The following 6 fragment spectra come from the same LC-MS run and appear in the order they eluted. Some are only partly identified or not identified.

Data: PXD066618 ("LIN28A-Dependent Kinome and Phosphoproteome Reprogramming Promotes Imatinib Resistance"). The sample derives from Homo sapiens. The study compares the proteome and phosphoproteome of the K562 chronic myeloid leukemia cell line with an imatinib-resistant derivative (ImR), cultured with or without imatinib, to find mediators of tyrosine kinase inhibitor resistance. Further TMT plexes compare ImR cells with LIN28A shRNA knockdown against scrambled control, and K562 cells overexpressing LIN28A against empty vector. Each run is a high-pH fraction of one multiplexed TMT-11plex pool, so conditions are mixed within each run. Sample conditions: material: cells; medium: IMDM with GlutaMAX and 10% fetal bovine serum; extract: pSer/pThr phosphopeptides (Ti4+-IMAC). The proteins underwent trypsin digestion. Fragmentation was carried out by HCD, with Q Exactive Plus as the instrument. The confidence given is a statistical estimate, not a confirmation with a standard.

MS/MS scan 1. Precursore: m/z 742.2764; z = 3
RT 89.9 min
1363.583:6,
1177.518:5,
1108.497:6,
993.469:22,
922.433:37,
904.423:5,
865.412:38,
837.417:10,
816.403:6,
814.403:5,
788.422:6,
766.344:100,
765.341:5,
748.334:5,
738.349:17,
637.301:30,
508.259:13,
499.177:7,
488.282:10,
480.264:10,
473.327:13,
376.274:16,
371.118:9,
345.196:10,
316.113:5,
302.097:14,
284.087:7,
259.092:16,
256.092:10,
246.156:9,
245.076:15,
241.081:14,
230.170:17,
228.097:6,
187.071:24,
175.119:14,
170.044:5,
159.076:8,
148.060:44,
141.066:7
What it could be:
1. [+229.1629]-DYEEVGADS[+79.9663]ADGEDEGEE, probability 0.99
Explained peaks: {"148.06": "y1", "345.20": "b1", "508.26": "b2", "637.30": "b3", "766.34": "b4", "865.41": "b5", "922.43": "b6", "993.47": "b7", "1108.50": "b8", "259.09": "y2-18", "316.11": "y3-18", "748.33": "b4-18", "904.42": "b6-18", "1177.52": "b9-98", "1363.58": "b11-98", "480.26": "a2", "738.35": "a4", "837.42": "a5", "159.08": "internal AD-28", "187.07": "internal AD", "245.08": "internal ED", "284.09": "internal DGE-18", "302.10": "internal DGE", "230.17": "intact tag"}

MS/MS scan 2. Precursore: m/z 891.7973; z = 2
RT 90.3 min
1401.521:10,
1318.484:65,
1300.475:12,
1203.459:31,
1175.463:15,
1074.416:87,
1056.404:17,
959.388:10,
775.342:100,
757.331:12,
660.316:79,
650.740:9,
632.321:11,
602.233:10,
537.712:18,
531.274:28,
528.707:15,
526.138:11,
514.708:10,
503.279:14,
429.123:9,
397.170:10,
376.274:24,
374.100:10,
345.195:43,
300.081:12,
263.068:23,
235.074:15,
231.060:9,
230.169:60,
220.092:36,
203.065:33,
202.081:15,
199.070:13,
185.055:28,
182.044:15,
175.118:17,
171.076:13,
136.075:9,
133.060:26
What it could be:
1. [+229.1629]-DWEDDS[+79.9663]DEDM[+15.9949]SN, probability 0.99
Explained peaks: {"133.06": "y1", "220.09": "y2", "345.20": "b1", "531.27": "b2", "660.32": "b3", "775.34": "b4", "202.08": "y2-18", "203.07": "y2-17", "757.33": "b4-18", "959.39": "b6-98", "1074.42": "b7-98", "1203.46": "b8-98", "1318.48": "b9-98", "503.28": "a2", "632.32": "a3", "231.06": "internal DD", "235.07": "internal M[+15.9949]S", "263.07": "internal DM[+15.9949]", "230.17": "intact tag"}

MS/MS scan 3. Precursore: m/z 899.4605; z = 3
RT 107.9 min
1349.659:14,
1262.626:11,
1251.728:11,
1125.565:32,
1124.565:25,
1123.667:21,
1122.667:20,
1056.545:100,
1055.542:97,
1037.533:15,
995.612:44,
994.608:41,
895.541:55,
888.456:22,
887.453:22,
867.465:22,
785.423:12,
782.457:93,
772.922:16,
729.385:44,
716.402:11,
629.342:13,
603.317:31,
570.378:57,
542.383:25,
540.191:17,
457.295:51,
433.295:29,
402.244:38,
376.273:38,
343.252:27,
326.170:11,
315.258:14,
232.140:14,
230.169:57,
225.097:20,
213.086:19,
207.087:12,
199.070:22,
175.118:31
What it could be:
1. [+229.1629]-INLPDLVQQSHS[+79.9663]PAGTPTEGLGR, probability 0.95
Explained peaks: {"175.12": "y1", "232.14": "y2", "402.24": "y4", "729.39": "y7", "887.45": "y9", "1055.54": "y11", "343.25": "b1", "457.30": "b2", "570.38": "b3", "782.46": "b5", "895.54": "b6", "994.61": "b7", "1122.67": "b8", "1037.53": "y11-18", "1124.57": "y12-98", "315.26": "a1", "542.38": "a3", "207.09": "internal SH-18", "213.09": "internal PD", "225.10": "internal SH", "326.17": "internal LPD", "230.17": "intact tag", "888.46": "y9+i", "995.61": "b7+i", "1056.55": "y11+i", "1123.67": "b8+i", "1125.57": "y12-98+i"}

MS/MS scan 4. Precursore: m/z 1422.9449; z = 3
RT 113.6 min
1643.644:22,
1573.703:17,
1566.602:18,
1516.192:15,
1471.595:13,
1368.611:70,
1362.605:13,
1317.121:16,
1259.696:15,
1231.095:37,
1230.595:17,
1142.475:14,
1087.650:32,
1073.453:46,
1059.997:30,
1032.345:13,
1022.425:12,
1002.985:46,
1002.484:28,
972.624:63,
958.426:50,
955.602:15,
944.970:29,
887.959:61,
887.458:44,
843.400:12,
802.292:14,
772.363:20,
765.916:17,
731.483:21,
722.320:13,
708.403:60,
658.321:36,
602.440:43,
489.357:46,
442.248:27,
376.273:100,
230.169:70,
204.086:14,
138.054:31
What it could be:
1. [+229.1629]-M[+15.9949]ESEGGADDS[+79.9663]AEEGDLLDDDDNEDRGDDQLELIK[+229.1629] selected as M+2, probability 0.90
Explained peaks: {"376.27": "y1", "489.36": "y2", "602.44": "y3", "731.48": "y4", "972.62": "y6", "1087.65": "y7", "1259.70": "y9", "708.40": "y10(2+)", "765.92": "y11(2+)", "887.46": "y13(2+)", "944.97": "y14(2+)", "1002.48": "y15(2+)", "1060.00": "y16(2+)", "1230.60": "y19(2+)", "722.32": "b4", "1022.43": "b8", "955.60": "y6-17", "442.25": "b2-64", "658.32": "b4-64", "772.36": "b6-64", "843.40": "b7-64", "958.43": "b8-64", "1073.45": "b9-64", "230.17": "intact tag", "887.96": "y13(2+)+i", "1002.99": "y15(2+)+i", "1231.10": "y19(2+)+i"}

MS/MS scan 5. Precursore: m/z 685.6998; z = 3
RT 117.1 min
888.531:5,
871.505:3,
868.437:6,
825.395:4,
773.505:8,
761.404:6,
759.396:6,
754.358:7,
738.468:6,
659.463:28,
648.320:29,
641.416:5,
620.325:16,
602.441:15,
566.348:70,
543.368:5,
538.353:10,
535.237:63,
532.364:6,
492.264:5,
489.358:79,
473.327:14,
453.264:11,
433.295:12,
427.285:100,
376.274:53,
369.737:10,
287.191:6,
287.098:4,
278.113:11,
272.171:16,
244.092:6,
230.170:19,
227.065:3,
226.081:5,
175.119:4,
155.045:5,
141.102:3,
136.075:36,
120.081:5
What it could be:
1. [+229.1629]-GPC[+47.9847]IIYNEDNGIIK[+229.1629], probability 0.90
Explained peaks: {"376.27": "y1", "489.36": "y2", "602.44": "y3", "659.46": "y4", "773.51": "y5", "888.53": "y6", "287.19": "b1", "535.24": "b3", "648.32": "b4", "761.40": "b5", "871.51": "y6-17", "620.33": "a4", "226.08": "internal NE-18", "244.09": "internal NE", "278.11": "internal YN", "287.10": "internal DNG", "136.08": "immonium Y", "230.17": "intact tag"}

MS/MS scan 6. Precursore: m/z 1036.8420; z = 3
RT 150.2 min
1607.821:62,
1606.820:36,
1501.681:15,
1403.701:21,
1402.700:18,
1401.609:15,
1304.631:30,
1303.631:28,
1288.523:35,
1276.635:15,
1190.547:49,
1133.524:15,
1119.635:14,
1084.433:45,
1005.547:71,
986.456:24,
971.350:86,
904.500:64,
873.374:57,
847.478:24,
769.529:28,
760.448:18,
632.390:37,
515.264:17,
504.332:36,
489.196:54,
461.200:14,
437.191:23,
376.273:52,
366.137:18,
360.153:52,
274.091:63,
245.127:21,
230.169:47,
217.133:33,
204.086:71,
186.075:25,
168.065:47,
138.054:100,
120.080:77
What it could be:
1. [+229.1629]-SES[+79.9663]NEDLFGLVPFDEITGSQQQK[+229.1629] selected as M+2, probability 0.75
2. [+229.1629]-S[+79.9663]ESNEDLFGLVPFDEITGSQQQK[+229.1629] selected as M+2, probability 0.25
The site of the modification is ambiguous.
Explained peaks (first sequence): {"376.27": "y1", "504.33": "y2", "632.39": "y3", "760.45": "y4", "847.48": "y5", "904.50": "y6", "1005.55": "y7", "1606.82": "y12", "971.35": "b6", "1084.43": "b7", "1288.52": "b9", "1401.61": "b10", "515.26": "b3-98", "873.37": "b6-98", "986.46": "b7-98", "1133.52": "b8-98", "1190.55": "b9-98", "1303.63": "b10-98", "1402.70": "b11-98", "217.13": "internal PF-28", "245.13": "internal PF", "360.15": "internal PFD", "489.20": "internal PFDE", "120.08": "immonium F", "230.17": "intact tag", "1304.63": "b10-98+i", "1403.70": "b11-98+i", "1607.82": "y12+i"}